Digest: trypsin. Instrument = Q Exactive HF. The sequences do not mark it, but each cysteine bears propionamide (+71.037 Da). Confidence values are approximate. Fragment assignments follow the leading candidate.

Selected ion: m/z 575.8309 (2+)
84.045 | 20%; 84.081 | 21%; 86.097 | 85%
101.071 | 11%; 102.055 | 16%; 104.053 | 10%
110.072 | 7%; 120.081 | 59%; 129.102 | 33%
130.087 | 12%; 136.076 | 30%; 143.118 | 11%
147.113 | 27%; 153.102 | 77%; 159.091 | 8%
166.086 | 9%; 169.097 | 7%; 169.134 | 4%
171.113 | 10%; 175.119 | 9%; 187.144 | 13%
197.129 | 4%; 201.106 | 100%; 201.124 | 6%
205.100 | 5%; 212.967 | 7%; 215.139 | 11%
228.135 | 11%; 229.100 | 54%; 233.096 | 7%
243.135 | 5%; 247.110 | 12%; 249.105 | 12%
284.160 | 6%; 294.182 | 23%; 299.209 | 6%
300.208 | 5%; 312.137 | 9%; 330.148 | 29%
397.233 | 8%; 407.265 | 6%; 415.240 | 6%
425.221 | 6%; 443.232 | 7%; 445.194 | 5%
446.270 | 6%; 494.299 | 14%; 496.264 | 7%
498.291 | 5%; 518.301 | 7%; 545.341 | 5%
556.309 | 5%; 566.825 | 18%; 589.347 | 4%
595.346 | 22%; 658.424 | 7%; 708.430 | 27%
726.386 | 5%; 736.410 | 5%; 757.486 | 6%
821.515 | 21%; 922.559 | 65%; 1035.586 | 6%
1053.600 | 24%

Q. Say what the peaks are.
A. 201.11 = a2, 86.10 = immonium L/I, 922.56 = y8, 120.08 = immonium F, 229.10 = b2, 129.10 = y1-H2O, 330.15 = b3, 708.43 = y6, 147.11 = y1, 1053.60 = y9, 294.18 = y2, 595.35 = y5, 84.08 = immonium K-NH3, 821.52 = y7, 566.83 = precursor-H2O(2+), 494.30 = y4, 187.14 = int. TL-CO, 130.09 = y1-NH3, 215.14 = int. TL, 104.05 = immonium M, 312.14 = b3-H2O, 443.23 = b4, 233.10 = int. MT, 518.30 = y9-H2O(2+), 425.22 = b4-H2O, 407.27 = y3, 1035.59 = y9-H2O, 201.12 = int. SL, 415.24 = a4, 205.10 = int. MT-CO, 726.39 = b7-H2O, 197.13 = int. TL-H2O

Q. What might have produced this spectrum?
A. PMTLLTSLFK 99%

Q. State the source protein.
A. CCA tRNA nucleotidyltransferase 1, mitochondrial (TRNT1, A0A3Q1MPE4), residues 309 to 318.

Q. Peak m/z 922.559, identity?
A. The peak at m/z 922.559 belongs to y8, i.e. the last 8 residues (TLLTSLFK), charge 1+.

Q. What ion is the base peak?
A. The annotation at m/z 201.106 is a2, which stands for the first 2 residues (PM), charge 1+, minus CO.

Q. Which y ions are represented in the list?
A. y1, y2, y3, y4, y5, y6, y7, y8 and y9.